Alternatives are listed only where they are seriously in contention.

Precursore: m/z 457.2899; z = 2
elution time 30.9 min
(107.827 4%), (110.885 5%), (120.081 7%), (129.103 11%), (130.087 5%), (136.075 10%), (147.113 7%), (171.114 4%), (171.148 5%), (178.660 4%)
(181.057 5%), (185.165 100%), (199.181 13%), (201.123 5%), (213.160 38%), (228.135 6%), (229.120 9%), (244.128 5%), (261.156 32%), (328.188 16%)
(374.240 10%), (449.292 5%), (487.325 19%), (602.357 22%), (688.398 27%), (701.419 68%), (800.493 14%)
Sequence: LVVDILNK
Confidence in the match: 99%
Next best: none
Bond coverage: 7 of 7 | Precursor neutral mass: 912.565 Da | Cleavage: one end was not made by the enzyme
Assigned peaks:
(107.827 4%) [unknown], (110.885 5%) [unknown], (120.081 7%) [unknown], (129.103 11%) [y1-H2O], (130.087 5%) [y1-NH3], (136.075 10%) [unknown], (147.113 7%) [y1], (171.114 4%) [unknown], (171.148 5%) [unknown], (178.660 4%) [unknown]
(181.057 5%) [unknown], (185.165 100%) [a2], (199.181 13%) [unknown], (201.123 5%) [DI-CO internal], (213.160 38%) [b2], (228.135 6%) [LN internal], (229.120 9%) [DI internal], (244.128 5%) [y2-NH3], (261.156 32%) [y2], (328.188 16%) [VDI internal]
(374.240 10%) [y3], (449.292 5%) [unknown], (487.325 19%) [y4], (602.357 22%) [y5], (688.398 27%) [unknown], (701.419 68%) [y6], (800.493 14%) [y7]

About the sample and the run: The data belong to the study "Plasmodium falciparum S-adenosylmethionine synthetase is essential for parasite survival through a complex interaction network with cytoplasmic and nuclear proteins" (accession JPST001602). Sample conditions: organism: Plasmodium falciparum; strain: NF54; extract: streptavidin pull-down of biotinylated proteins; method: nanoLC-MS/MS Orbitrap Exploris 480 DDA positive mode. Protein digestion was performed with trypsin. Fragmented using HCD.